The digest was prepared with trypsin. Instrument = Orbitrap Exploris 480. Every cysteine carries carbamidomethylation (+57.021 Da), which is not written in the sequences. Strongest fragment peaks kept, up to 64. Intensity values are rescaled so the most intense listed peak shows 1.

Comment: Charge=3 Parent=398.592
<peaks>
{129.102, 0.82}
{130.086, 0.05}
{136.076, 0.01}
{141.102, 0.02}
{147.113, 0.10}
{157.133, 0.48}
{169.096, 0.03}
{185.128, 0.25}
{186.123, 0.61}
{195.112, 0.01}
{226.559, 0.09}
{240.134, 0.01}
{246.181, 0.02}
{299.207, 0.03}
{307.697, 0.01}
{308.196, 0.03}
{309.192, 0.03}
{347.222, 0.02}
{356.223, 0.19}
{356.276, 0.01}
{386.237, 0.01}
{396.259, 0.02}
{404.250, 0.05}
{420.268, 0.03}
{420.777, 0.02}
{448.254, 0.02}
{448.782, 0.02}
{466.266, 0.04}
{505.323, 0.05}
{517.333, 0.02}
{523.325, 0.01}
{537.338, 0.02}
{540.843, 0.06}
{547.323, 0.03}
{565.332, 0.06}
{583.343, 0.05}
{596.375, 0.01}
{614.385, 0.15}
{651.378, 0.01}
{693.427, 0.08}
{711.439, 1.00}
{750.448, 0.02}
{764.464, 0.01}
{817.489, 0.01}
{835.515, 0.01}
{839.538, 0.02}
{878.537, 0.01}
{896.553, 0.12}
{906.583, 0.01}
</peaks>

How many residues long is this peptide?
12 residues.

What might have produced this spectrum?
IALGKPPIGTVK
Reliability: 0.99

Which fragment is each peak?
711.439 -> y7; 129.102 -> y1-H2O; 186.123 -> int(GK); 157.133 -> a2; 185.128 -> b2; 356.223 -> y7^2; 614.385 -> y6; 896.553 -> y9; 147.113 -> y1; 693.427 -> y7-H2O; 540.843 -> y11^2; 565.332 -> int(PPIGTV); 404.250 -> y4; 130.086 -> y1-NH3; 505.323 -> y10^2; 466.266 -> int(PPIGT); 299.207 -> int(LGK); 420.268 -> y8^2; 308.196 -> int(PPI); 396.259 -> int(LGKP); 517.333 -> y5; 246.181 -> y2; 347.222 -> y7-H2O^2; 839.538 -> y8; 448.782 -> y9^2; 307.697 -> y6^2; 596.375 -> y6-H2O; 878.537 -> y9-H2O; 386.237 -> y4-H2O; 195.112 -> int(PP)

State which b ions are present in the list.
b2.

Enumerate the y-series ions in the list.
y1, y2, y4, y5, y6, y7, y8, y9, y10 and y11.

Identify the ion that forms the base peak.
m/z 711.439, ion y7, the last 7 residues (PPIGTVK), charge 1+.

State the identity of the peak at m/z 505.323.
The peak at m/z 505.323 is the ion y10^2, which here means the last 10 residues (LGKPPIGTVK), charge 2+.